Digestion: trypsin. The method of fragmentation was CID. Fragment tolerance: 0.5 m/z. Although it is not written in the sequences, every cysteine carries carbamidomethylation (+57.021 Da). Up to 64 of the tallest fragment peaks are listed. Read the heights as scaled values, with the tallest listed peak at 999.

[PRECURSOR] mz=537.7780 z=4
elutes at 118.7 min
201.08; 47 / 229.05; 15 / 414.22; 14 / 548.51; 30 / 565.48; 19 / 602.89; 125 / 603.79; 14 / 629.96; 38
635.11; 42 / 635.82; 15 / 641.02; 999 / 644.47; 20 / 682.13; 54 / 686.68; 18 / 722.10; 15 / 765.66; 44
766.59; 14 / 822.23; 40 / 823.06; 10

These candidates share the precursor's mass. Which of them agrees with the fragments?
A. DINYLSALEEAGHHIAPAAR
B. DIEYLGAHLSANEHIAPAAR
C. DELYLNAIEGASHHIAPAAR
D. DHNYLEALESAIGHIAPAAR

A (DINYLSALEEAGHHIAPAAR). b and y ions with a match: 12 for A, 4 for B, 2 for C and 2 for D.

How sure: 99%
Fragment ions:
* 765.66 = y(15)^2
* 822.23 = y(16)^2
* 548.51 = y(16)^3
* 602.89 = y(17)^3
* 641.02 = y(18)^3
* 201.08 = a(2)